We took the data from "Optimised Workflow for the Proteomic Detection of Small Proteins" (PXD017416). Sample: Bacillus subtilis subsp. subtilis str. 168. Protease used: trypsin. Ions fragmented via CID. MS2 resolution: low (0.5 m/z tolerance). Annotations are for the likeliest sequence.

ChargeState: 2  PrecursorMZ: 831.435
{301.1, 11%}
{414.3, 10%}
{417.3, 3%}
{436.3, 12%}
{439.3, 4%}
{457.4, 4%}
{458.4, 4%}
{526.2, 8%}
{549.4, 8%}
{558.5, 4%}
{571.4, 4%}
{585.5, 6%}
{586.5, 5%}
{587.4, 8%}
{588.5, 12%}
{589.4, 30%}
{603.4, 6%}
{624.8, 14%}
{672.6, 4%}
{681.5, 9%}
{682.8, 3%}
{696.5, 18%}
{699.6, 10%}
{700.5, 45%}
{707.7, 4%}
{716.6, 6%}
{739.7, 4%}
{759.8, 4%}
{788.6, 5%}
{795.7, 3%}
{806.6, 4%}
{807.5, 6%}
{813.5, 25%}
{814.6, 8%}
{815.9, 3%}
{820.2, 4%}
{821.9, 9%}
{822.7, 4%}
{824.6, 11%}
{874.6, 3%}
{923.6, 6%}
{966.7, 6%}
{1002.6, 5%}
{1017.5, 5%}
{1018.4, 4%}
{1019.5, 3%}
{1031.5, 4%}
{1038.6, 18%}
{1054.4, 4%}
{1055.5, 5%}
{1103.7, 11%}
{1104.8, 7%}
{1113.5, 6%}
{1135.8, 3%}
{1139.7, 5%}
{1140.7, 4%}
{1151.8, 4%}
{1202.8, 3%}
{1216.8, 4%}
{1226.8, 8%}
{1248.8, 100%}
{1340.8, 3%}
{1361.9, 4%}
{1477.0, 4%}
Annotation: 301.1 = b3, 414.3 = b4, 436.3 = y3, 549.4 = y4, 624.8 = y10^2+ or b6, 681.5 = y11^2+, 696.5 = y5, 806.6 = y6-18, 807.5 = y6-17, 822.7 = p-18^2+, 824.6 = y6, 923.6 = y7, 966.7 = b9, 1038.6 = y8, 1113.5 = b10, 1151.8 = y9, 1226.8 = b11, 1248.8 = y10, 1340.8 = b12, 1361.9 = y11, 1477.0 = y12
Candidates:
1) [Carbamidomethyl]-GADLPIDVQFINFR | more likely than not, 70%
2) other | less likely, 30%